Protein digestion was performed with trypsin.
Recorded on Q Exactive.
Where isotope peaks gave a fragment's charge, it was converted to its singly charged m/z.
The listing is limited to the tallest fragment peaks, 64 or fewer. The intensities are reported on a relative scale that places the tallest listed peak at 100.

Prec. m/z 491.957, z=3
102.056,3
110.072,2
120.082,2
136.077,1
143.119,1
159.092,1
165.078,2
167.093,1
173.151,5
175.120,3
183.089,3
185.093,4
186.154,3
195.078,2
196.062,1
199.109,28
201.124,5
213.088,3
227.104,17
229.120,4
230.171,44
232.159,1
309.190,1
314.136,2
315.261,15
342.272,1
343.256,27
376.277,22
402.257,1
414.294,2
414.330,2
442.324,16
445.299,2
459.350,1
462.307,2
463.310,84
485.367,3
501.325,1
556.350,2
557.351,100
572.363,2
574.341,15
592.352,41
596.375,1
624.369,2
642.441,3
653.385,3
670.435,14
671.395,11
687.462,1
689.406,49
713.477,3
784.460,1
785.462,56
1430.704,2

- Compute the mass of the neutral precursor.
  Neutral mass: 1472.849 Da; formula: (m/z − 1.00728) × 3.

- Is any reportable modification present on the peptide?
  Yep: a TMT 6/10/11-plex tag on the N-terminus and a TMT 6/10/11-plex tag on K9.

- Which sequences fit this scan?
  (+229.16)-IVDIDPESK(+229.16)
How sure: 0.99

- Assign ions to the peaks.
  376.277: y1+; 463.310: y2+; 232.159: y2++; 592.352: y3+; 689.406: y4+; 343.256: b1+; 442.324: b2+; 557.351: b3+; 670.435: b4+; 785.462: b5+; 445.299: y2-H2O+; 574.341: y3-H2O+; 671.395: y4-H2O+; 315.261: a1+; 414.330: a2+; 642.441: a4+; 185.093: internal-DP-CO; 199.109: internal-PE-CO; 201.124: internal-DI-CO; 213.088: internal-DP; 227.104: internal-PE; 229.120: internal-DI; 314.136: internal-PES; 102.056: E immonium; 230.171: tag ion

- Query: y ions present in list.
  y1, y2, y3 and y4.

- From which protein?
  DUF5666 domain-containing protein (H16_A0496, Q0KEC5), residues 44 to 52.